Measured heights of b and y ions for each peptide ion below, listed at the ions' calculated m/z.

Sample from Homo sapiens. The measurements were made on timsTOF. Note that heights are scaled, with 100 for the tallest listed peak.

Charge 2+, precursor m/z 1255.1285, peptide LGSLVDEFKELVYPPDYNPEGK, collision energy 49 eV
919.416, 61% = y8
1016.468, 100% = y9
1179.532, 52% = y10
1278.600, 95% = y11
1391.684, 51% = y12
1493.789, 49% = b13

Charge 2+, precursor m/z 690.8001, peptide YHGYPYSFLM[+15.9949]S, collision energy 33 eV
358.151, 48% = b3
366.169, 80% = y3
521.214, 47% = b4
600.270, 65% = y5
860.386, 40% = y7
868.362, 100% = b7
1015.431, 94% = b8
1128.515, 55% = b9

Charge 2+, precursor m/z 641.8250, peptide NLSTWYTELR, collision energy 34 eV
228.134, 89% = b2
288.203, 57% = y2
315.166, 32% = b3
417.246, 45% = y3
518.293, 51% = y4
681.357, 39% = y5
765.357, 86% = b6
867.436, 100% = y6
968.484, 60% = y7
1055.516, 90% = y8
1108.531, 51% = b9
1168.600, 27% = y9

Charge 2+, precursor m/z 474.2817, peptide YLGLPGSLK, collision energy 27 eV
260.197, 50% = y2
277.155, 16% = b2
334.176, 29% = b3
347.229, 51% = y3
501.303, 100% = y5
614.387, 14% = y6
671.409, 96% = y7
688.366, 31% = b7
784.493, 49% = y8
801.451, 43% = b8